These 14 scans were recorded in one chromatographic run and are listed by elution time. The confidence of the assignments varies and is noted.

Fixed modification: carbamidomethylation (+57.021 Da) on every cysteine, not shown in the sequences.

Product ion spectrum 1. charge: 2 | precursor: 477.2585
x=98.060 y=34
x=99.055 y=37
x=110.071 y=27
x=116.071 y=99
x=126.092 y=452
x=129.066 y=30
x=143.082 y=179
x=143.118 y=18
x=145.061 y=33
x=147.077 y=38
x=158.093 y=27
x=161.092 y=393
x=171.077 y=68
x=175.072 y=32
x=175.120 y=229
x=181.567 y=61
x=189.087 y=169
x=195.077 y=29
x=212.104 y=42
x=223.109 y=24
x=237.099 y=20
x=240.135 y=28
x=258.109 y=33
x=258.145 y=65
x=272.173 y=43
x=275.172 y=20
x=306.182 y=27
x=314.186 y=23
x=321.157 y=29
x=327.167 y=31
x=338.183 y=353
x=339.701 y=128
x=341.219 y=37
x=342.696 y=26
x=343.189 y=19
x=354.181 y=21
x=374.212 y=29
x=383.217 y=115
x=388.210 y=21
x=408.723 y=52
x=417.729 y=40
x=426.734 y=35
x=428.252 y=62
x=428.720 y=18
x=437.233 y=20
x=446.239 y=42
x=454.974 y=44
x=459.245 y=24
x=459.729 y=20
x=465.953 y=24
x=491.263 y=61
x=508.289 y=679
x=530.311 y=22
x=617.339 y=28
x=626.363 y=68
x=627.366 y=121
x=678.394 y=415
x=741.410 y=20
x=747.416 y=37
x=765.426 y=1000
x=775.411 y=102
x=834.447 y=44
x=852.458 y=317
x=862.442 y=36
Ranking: {"TSSK(+42.01)K(+42.01)YR": "high, 90%"}
Error: +4.9 ppm
Matched intensity: 77%
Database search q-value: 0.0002
Precursor neutral mass: 952.502 Da
Order not shown by the fragments: none
Matched peaks:
* 175.120 = y1
* 338.183 = y2
* 508.289 = y3
* 678.394 = y4
* 339.701 = y4^2+
* 765.426 = y5
* 383.217 = y5^2+
* 852.458 = y6
* 426.734 = y6^2+
* 189.087 = b2
* 158.093 = y1-NH3
* 321.157 = y2-NH3
* 491.263 = y3-NH3
* 747.416 = y5-H2O
* 374.212 = y5-H2O^2+
* 834.447 = y6-H2O
* 417.729 = y6-H2O^2+
* 171.077 = b2-H2O
* 258.109 = b3-H2O
* 161.092 = a2
* 147.077 = internal-SS-CO
* 175.072 = internal-SS
* 240.135 = internal-SK(+42.01)-H2O
* 258.145 = internal-SK(+42.01)
* 341.219 = internal-K(+42.01)K(+42.01)
* 428.252 = internal-SK(+42.01)K(+42.01)
* 126.092 = Imm-K(ac)-NH3
* 143.118 = Imm-K(ac)

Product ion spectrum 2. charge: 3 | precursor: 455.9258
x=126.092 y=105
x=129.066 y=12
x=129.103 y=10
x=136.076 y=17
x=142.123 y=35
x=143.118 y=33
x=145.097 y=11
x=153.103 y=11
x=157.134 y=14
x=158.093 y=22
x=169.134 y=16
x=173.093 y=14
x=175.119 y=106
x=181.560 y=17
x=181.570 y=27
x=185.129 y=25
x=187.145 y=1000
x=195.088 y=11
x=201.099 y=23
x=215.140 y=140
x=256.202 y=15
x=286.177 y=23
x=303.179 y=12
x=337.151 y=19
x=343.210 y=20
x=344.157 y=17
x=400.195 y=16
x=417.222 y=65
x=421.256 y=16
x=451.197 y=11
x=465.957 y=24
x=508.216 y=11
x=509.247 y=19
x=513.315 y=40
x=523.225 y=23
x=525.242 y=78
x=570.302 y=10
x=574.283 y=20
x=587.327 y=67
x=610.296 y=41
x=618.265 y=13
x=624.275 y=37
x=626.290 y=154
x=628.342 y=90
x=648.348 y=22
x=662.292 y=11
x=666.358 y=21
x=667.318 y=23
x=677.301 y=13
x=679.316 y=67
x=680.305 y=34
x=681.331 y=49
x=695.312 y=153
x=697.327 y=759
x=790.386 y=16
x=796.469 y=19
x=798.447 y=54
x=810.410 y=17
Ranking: {"K(+42.01)IHGSTLK(+42.01)NQR": "very low, 35%"}
Precursor neutral mass: 1364.756 Da
Matched peaks:
* 175.119 = y1
* 303.179 = y2
* 417.222 = y3
* 587.327 = y4
* 421.256 = b3
* 666.358 = b6
* 158.093 = y1-NH3
* 400.195 = y3-NH3
* 570.302 = y4-NH3
* 648.348 = b6-H2O
* 143.118 = a1
* 256.202 = a2
* 126.092 = Imm-K(ac)-NH3

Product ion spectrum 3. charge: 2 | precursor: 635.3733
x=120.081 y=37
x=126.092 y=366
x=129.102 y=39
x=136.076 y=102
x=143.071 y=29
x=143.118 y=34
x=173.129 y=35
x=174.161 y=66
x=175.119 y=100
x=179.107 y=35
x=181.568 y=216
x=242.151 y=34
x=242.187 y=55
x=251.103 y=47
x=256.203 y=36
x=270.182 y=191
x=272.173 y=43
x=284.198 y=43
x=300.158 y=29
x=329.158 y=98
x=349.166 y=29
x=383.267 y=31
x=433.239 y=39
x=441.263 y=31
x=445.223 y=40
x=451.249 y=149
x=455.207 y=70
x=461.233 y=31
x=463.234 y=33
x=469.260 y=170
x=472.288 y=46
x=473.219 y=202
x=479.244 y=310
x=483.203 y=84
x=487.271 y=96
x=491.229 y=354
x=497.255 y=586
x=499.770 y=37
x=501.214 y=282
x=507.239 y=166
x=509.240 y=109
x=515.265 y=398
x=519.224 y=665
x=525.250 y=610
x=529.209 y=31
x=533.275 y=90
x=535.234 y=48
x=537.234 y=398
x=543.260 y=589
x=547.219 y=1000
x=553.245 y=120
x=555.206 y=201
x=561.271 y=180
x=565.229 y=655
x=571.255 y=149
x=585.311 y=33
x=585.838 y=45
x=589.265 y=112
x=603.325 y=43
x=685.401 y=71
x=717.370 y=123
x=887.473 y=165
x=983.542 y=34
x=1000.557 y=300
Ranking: {"VK(+42.01)LK(+42.01)NSPFPR": "low, 40%"}
Precursor neutral mass: 1268.732 Da
Matched peaks:
* 175.119 = y1
* 272.173 = y2
* 603.325 = y5
* 717.370 = y6
* 887.473 = y7
* 1000.557 = y8
* 585.838 = y9^2+
* 270.182 = b2
* 383.267 = b3
* 585.311 = y5-H2O
* 983.542 = y8-NH3
* 242.187 = a2
* 120.081 = Imm-F
* 126.092 = Imm-K(ac)-NH3
* 143.118 = Imm-K(ac)

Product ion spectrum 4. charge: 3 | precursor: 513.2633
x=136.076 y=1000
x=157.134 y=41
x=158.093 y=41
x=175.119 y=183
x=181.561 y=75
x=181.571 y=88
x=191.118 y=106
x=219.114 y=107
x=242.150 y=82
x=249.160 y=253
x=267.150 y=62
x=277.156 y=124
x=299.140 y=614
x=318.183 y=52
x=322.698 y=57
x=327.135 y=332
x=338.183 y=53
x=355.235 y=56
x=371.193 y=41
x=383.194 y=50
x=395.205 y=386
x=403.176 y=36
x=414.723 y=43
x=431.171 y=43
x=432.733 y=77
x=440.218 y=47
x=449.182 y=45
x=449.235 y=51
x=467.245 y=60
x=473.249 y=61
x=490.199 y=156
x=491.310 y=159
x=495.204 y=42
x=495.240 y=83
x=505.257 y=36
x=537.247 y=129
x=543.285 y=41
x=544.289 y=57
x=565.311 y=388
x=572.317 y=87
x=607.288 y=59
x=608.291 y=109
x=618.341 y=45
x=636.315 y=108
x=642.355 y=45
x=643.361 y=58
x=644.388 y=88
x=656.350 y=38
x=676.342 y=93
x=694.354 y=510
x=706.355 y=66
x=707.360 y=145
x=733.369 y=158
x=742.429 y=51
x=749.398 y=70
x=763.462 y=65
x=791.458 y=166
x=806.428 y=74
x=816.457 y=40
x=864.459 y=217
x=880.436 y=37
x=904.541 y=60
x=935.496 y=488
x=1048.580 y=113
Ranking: {"YYYLAK(+42.01)EK(+42.01)GYR": "high, 90%"}
Error: +4.4 ppm
Matched intensity: 63%
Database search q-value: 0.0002
Precursor neutral mass: 1536.768 Da
Order not shown by the fragments: none
Matched peaks:
* 175.119 = y1
* 338.183 = y2
* 395.205 = y3
* 565.311 = y4
* 694.354 = y5
* 864.459 = y6
* 432.733 = y6^2+
* 935.496 = y7
* 1048.580 = y8
* 327.135 = b2
* 490.199 = b3
* 158.093 = y1-NH3
* 676.342 = y5-H2O
* 299.140 = a2
* 242.150 = internal-AK(+42.01)
* 249.160 = internal-YL-CO
* 277.156 = internal-YL
* 355.235 = internal-LAK(+42.01)
* 371.193 = internal-AK(+42.01)E
* 440.218 = internal-YYL
* 136.076 = Imm-Y

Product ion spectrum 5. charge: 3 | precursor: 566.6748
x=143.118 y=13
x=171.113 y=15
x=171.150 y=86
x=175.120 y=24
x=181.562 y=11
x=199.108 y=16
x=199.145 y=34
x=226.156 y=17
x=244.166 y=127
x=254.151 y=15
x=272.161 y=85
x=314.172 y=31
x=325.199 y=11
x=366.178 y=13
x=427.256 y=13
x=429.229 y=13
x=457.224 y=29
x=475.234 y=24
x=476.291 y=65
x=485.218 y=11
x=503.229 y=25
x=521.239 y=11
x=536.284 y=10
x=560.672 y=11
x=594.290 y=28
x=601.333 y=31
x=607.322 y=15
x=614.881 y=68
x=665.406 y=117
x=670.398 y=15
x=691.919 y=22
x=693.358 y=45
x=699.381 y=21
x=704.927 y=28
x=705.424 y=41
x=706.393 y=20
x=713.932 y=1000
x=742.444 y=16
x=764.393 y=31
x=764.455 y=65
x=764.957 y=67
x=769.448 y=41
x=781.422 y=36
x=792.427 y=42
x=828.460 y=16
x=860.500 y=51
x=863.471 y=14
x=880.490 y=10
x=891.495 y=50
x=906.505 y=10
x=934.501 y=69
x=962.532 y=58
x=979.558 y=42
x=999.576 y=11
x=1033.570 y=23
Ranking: {"K(+42.01)TPTVIRPGFK(+42.01)ITR": "low, 40%"}
Precursor neutral mass: 1697.003 Da
Matched peaks:
* 175.120 = y1
* 860.500 = y7
* 614.881 = y10^2+
* 665.406 = y11^2+
* 713.932 = y12^2+
* 476.291 = y12^3+
* 764.455 = y13^2+
* 272.161 = b2
* 999.576 = y8-NH3
* 704.927 = y12-H2O^2+
* 705.424 = y12-NH3^2+
* 254.151 = b2-H2O
* 143.118 = a1
* 244.166 = a2
* 560.672 = prec-H2O^3+
* 171.113 = internal-TP-CO
* 199.108 = internal-TP
* 764.957 = y13^2+ isotope

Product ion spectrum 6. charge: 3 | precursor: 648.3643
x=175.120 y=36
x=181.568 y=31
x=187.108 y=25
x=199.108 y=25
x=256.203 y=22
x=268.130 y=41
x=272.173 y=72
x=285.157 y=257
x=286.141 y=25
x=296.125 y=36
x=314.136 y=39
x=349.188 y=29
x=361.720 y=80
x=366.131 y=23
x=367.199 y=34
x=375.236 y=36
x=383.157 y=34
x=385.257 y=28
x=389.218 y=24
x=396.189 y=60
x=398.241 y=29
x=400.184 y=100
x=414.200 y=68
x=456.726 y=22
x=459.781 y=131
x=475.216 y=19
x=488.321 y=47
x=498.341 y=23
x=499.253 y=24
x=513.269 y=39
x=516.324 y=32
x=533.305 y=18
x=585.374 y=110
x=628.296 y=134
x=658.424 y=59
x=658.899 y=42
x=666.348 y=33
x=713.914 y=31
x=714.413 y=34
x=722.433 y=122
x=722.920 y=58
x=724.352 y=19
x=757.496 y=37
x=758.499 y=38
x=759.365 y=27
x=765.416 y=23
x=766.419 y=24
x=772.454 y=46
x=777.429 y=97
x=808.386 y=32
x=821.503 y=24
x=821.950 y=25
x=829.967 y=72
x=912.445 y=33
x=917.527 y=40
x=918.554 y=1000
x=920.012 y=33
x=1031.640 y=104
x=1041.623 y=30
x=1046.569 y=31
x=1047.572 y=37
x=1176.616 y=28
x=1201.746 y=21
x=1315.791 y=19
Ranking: {"NK(+42.01)DVENK(+42.01)IPVHSIIPR": "moderate, 80%"}
Precursor neutral mass: 1942.071 Da
Matched peaks:
* 175.120 = y1
* 272.173 = y2
* 385.257 = y3
* 498.341 = y4
* 585.374 = y5
* 722.433 = y6
* 361.720 = y6^2+
* 821.503 = y7
* 918.554 = y8
* 459.781 = y8^2+
* 1031.640 = y9
* 516.324 = y9^2+
* 1201.746 = y10
* 1315.791 = y11
* 722.920 = y12^2+
* 772.454 = y13^2+
* 829.967 = y14^2+
* 285.157 = b2
* 400.184 = b3
* 499.253 = b4
* 628.296 = b5
* 912.445 = b7
* 456.726 = b7^2+
* 513.269 = b8^2+
* 713.914 = y12-H2O^2+
* 714.413 = y12-NH3^2+
* 268.130 = b2-NH3
* 383.157 = b3-NH3
* 286.141 = internal-K(+42.01)D
* 396.189 = internal-ENK(+42.01)-H2O
* 398.241 = internal-NK(+42.01)I
* 414.200 = internal-ENK(+42.01)

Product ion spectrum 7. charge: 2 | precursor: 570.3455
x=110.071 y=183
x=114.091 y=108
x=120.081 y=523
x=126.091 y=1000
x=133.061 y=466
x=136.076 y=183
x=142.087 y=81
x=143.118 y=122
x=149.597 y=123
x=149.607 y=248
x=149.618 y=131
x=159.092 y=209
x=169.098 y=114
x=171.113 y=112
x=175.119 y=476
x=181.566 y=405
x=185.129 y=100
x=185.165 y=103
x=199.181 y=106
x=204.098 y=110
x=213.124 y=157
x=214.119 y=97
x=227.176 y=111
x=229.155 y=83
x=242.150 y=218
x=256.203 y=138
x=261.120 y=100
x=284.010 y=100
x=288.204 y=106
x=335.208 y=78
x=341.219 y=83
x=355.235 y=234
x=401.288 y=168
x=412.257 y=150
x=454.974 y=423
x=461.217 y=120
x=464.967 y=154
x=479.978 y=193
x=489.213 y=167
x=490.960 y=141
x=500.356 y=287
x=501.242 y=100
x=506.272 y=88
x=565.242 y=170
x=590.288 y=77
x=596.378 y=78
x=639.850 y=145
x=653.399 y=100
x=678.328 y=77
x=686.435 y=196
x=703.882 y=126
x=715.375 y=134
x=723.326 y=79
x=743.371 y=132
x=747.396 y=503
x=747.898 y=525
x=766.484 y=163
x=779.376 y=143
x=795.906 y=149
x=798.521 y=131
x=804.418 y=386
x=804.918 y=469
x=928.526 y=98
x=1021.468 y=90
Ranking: {"LLQLQK(+42.01)IGAN": "high, 90%"}
Error: +4.8 ppm
Matched intensity: 20%
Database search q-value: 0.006
Precursor neutral mass: 1138.676 Da
Order not shown by the fragments: L4-Q5
Matched peaks:
* 133.061 = y1
* 204.098 = y2
* 261.120 = y3
* 227.176 = b2
* 355.235 = b3
* 596.378 = b5
* 766.484 = b6
* 199.181 = a2
* 126.091 = Imm-K(ac)-NH3
* 143.118 = Imm-K(ac)

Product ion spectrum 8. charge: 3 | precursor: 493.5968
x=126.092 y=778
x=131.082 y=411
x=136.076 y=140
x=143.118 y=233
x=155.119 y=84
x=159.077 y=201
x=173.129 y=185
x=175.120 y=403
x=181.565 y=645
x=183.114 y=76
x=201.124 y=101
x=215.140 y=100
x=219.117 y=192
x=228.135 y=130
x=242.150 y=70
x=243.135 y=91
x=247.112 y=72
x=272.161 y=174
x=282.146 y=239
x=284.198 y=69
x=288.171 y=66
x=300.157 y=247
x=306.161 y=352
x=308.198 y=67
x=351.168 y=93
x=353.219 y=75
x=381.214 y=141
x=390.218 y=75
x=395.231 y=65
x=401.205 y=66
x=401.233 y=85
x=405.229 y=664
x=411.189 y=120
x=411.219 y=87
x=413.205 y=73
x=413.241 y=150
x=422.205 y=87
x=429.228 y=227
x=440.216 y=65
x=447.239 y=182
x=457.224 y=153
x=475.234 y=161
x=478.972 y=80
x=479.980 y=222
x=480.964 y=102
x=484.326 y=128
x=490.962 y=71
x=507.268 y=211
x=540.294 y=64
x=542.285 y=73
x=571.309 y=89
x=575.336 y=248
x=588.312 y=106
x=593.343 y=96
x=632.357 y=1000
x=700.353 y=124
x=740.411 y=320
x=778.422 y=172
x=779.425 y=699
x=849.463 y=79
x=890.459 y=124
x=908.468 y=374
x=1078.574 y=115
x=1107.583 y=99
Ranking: {"SALEK(+42.01)EFGK(+42.01)VMR": "high, 90%"}
Error: +5.9 ppm
Matched intensity: 59%
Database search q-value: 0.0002
Precursor neutral mass: 1477.769 Da
Order not shown by the fragments: S1-A2
Matched peaks:
* 175.120 = y1
* 306.161 = y2
* 405.229 = y3
* 575.336 = y4
* 288.171 = y4^2+
* 632.357 = y5
* 779.425 = y6
* 390.218 = y6^2+
* 908.468 = y7
* 1078.574 = y8
* 159.077 = b2
* 272.161 = b3
* 401.205 = b4
* 571.309 = b5
* 700.353 = b6
* 890.459 = y7-H2O
* 131.082 = a2
* 215.140 = internal-LE-CO
* 228.135 = internal-GK(+42.01)
* 243.135 = internal-LE
* 282.146 = internal-EK(+42.01)-H2O
* 300.157 = internal-EK(+42.01)
* 395.231 = internal-LEK(+42.01)-H2O
* 413.241 = internal-LEK(+42.01)
* 542.285 = internal-LEK(+42.01)E
* 126.092 = Imm-K(ac)-NH3
* 143.118 = Imm-K(ac)

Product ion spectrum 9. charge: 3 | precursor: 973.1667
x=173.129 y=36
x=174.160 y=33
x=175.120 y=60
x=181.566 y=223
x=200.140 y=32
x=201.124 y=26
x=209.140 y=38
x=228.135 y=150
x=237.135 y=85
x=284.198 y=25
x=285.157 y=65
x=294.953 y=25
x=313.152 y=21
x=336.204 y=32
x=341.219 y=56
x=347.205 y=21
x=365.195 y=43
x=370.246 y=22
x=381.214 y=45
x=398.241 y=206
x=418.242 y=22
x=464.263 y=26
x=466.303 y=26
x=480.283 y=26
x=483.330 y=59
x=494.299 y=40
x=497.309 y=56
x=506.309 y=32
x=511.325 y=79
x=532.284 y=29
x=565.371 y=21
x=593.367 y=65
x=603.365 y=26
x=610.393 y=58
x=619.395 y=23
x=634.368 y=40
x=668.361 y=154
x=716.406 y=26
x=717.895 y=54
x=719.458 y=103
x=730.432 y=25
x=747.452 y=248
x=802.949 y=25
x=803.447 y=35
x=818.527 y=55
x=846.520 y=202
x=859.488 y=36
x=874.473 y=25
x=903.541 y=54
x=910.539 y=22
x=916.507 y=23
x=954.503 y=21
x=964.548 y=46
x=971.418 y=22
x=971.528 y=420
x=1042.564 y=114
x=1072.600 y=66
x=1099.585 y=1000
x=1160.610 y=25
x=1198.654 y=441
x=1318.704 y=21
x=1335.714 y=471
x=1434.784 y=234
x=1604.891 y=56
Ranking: no confident match
Precursor neutral mass: 2916.478 Da

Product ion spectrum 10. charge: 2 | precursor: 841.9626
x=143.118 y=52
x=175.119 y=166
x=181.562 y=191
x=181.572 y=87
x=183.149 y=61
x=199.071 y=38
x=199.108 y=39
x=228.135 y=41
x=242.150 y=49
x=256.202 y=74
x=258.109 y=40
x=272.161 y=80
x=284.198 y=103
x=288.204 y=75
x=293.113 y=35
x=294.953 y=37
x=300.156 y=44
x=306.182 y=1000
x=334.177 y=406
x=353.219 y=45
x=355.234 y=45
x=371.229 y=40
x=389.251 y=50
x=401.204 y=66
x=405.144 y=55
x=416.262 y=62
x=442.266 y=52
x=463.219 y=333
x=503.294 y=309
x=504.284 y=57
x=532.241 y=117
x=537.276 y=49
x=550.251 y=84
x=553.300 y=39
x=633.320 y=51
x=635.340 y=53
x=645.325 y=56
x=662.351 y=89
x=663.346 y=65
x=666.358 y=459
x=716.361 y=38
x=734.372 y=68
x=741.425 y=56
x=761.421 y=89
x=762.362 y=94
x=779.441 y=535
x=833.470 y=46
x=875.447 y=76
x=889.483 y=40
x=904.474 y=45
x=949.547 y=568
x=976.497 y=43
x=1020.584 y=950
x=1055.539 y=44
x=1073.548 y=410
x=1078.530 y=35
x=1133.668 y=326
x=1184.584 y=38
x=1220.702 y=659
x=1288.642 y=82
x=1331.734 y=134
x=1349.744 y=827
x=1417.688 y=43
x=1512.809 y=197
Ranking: {"K(+42.01)YESLAK(+42.01)LYSQLR": "high, 90%"}
Error: +4.0 ppm
Matched intensity: 78%
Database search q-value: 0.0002
Precursor neutral mass: 1681.911 Da
Order not shown by the fragments: none
Matched peaks:
* 175.119 = y1
* 288.204 = y2
* 416.262 = y3
* 503.294 = y4
* 666.358 = y5
* 779.441 = y6
* 949.547 = y7
* 1020.584 = y8
* 1133.668 = y9
* 1220.702 = y10
* 1349.744 = y11
* 1512.809 = y12
* 334.177 = b2
* 463.219 = b3
* 550.251 = b4
* 734.372 = b6
* 904.474 = b7
* 1331.734 = y11-H2O
* 532.241 = b4-H2O
* 645.325 = b5-H2O
* 716.361 = b6-H2O
* 143.118 = a1
* 306.182 = a2
* 242.150 = internal-AK(+42.01)
* 256.202 = internal-K(+42.01)L-CO
* 272.161 = internal-SLA
* 284.198 = internal-K(+42.01)L
* 293.113 = internal-YE
* 355.234 = internal-LAK(+42.01)
* 401.204 = internal-ESLA
* 442.266 = internal-SLAK(+42.01)

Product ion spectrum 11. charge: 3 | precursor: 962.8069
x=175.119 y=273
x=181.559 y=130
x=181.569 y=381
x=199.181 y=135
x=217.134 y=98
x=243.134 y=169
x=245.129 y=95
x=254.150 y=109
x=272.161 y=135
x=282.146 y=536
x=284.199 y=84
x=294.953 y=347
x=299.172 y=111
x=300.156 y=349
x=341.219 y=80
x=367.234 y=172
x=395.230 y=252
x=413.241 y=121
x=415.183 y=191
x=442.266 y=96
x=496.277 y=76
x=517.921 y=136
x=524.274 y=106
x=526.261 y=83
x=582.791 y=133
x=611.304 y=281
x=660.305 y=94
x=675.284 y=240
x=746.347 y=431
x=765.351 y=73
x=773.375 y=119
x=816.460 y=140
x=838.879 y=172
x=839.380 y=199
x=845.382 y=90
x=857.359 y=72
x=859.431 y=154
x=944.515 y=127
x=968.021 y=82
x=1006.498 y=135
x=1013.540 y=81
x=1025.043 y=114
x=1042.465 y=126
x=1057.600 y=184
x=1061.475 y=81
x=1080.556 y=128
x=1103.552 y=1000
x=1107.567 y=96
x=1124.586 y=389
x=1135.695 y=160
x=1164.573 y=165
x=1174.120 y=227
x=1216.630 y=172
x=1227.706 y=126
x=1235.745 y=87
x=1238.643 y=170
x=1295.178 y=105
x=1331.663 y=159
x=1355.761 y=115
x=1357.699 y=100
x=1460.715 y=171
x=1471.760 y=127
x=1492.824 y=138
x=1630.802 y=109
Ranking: {"EQMTK(+42.01)QGGSAPVK(+42.01)EDLPFIGYTYSR": "high, 85%"}
Error: +2.9 ppm
Matched intensity: 33%
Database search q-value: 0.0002
Precursor neutral mass: 2885.399 Da
Order not shown by the fragments: E1-K5, Q6-G7, G8-V12, G20-Y21, T22-S24
Matched peaks:
* 175.119 = y1
* 526.261 = y4
* 746.347 = y6
* 859.431 = y7
* 1006.498 = y8
* 1103.552 = y9
* 1216.630 = y10
* 1331.663 = y11
* 1460.715 = y12
* 1630.802 = y13
* 660.305 = b5
* 845.382 = b7
* 1042.465 = b10-H2O
* 367.234 = internal-PVK(+42.01)
* 415.183 = internal-K(+42.01)ED
* 496.277 = internal-PVK(+42.01)E
* 611.304 = internal-PVK(+42.01)ED

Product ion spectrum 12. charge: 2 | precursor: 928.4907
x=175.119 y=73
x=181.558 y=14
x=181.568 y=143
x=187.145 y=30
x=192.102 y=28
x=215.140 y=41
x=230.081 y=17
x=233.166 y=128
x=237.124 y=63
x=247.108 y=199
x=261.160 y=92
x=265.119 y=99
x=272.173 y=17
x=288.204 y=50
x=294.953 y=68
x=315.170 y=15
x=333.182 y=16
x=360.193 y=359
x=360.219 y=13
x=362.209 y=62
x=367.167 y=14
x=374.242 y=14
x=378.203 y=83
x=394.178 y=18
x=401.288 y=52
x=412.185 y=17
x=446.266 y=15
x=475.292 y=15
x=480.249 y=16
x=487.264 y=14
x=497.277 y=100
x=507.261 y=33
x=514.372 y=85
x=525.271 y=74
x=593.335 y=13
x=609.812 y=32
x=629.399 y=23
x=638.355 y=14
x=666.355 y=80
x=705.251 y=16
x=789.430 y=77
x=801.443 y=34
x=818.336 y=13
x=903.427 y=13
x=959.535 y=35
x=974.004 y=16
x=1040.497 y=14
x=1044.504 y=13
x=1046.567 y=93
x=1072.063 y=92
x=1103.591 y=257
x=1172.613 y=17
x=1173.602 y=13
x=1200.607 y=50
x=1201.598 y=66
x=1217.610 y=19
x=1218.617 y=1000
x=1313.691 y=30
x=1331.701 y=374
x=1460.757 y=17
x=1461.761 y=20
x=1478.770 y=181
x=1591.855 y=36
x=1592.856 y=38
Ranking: {"YTLFINGSK(+43.01)CDIILR": "high, 85%"}
Error: +0.3 ppm
Matched intensity: 77%
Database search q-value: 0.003
Precursor neutral mass: 1854.967 Da
Order not shown by the fragments: Y1-T2, N6-K9
Matched peaks:
* 175.119 = y1
* 288.204 = y2
* 401.288 = y3
* 514.372 = y4
* 629.399 = y5
* 789.430 = y6
* 1218.617 = y10
* 609.812 = y10^2+
* 1331.701 = y11
* 666.355 = y11^2+
* 1478.770 = y12
* 1591.855 = y13
* 265.119 = b2
* 378.203 = b3
* 525.271 = b4
* 638.355 = b5
* 1200.607 = y10-H2O
* 1201.598 = y10-NH3
* 1313.691 = y11-H2O
* 1460.757 = y12-H2O
* 1461.761 = y12-NH3
* 247.108 = b2-H2O
* 360.193 = b3-H2O
* 507.261 = b4-H2O
* 237.124 = a2
* 497.277 = a4
* 187.145 = internal-TL-CO
* 215.140 = internal-TL
* 233.166 = internal-LF-CO
* 261.160 = internal-LF
* 362.209 = internal-TLF
* 374.242 = internal-LFI
* 475.292 = internal-TLFI
* 1592.856 = y13 isotope

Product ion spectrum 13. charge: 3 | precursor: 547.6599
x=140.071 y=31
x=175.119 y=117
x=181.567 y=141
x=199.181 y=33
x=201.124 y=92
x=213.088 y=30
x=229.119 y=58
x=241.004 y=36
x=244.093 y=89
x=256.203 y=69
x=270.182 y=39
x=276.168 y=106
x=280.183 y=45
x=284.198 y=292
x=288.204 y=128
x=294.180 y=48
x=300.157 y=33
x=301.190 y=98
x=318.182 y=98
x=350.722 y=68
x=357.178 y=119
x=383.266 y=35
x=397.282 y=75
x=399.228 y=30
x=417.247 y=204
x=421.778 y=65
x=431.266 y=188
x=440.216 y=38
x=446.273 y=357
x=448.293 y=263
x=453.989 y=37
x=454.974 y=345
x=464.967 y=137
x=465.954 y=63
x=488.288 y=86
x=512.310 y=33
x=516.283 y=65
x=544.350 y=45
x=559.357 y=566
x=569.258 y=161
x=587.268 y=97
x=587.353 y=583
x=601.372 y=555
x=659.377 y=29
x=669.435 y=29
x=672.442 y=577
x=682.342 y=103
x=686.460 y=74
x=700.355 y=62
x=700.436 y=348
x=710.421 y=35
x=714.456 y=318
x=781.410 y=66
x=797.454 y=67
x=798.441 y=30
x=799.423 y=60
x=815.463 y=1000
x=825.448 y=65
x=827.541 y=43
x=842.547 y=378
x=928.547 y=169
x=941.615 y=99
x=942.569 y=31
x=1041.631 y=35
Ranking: {"ETINELVK(+42.01)LIK(+42.01)TR": "high, 90%"}
Error: +4.3 ppm
Matched intensity: 34%
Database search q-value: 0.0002
Precursor neutral mass: 1639.958 Da
Order not shown by the fragments: E1-E5
Matched peaks:
* 175.119 = y1
* 276.168 = y2
* 446.273 = y3
* 559.357 = y4
* 280.183 = y4^2+
* 672.442 = y5
* 842.547 = y6
* 421.778 = y6^2+
* 941.615 = y7
* 587.268 = b5
* 700.355 = b6
* 799.423 = b7
* 213.088 = b2-H2O
* 440.216 = b4-H2O
* 569.258 = b5-H2O
* 682.342 = b6-H2O
* 781.410 = b7-H2O
* 357.178 = internal-INE
* 383.266 = internal-LVK(+42.01)
* 397.282 = internal-K(+42.01)LI
* 512.310 = internal-ELVK(+42.01)

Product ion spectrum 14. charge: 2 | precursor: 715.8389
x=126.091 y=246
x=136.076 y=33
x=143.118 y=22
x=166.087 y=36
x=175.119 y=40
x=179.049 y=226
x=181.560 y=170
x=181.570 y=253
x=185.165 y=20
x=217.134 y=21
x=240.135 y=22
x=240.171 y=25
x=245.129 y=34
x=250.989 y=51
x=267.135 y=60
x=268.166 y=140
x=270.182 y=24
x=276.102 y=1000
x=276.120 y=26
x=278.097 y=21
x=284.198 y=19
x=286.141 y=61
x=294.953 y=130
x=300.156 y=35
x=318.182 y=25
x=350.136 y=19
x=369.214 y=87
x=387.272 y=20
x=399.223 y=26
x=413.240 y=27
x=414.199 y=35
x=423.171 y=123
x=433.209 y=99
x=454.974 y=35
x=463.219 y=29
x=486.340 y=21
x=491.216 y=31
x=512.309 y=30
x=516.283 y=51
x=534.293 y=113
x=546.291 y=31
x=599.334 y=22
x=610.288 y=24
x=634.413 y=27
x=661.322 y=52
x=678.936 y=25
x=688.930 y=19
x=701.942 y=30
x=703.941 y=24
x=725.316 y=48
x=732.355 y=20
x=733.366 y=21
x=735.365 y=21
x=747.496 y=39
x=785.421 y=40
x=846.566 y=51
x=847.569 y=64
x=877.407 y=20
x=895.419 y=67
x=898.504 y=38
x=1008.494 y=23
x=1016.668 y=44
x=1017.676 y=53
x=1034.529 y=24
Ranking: {"K(+42.01)DFLDYAIFPC": "very high, 99%"}
Error: +3.1 ppm
Matched intensity: 49%
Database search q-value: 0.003
Precursor neutral mass: 1429.663 Da
Order not shown by the fragments: K1-D2, Y6-A7
Matched peaks:
* 179.049 = y1
* 276.102 = y2
* 423.171 = y3
* 286.141 = b2
* 433.209 = b3
* 546.291 = b4
* 661.322 = b5
* 895.419 = b7
* 877.407 = b7-H2O
* 143.118 = a1
* 217.134 = internal-FP-CO
* 245.129 = internal-FP
* 350.136 = internal-DYA
* 463.219 = internal-LDYA
* 491.216 = internal-DFLD
* 126.091 = Imm-K(ac)-NH3
* 136.076 = Imm-Y

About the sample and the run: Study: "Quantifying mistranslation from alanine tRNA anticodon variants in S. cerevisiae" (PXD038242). The material is from Saccharomyces cerevisiae. The sample: material: cells; medium: medium lacking leucine and uracil. Protease used: trypsin. Measured on Orbitrap Eclipse (HCD).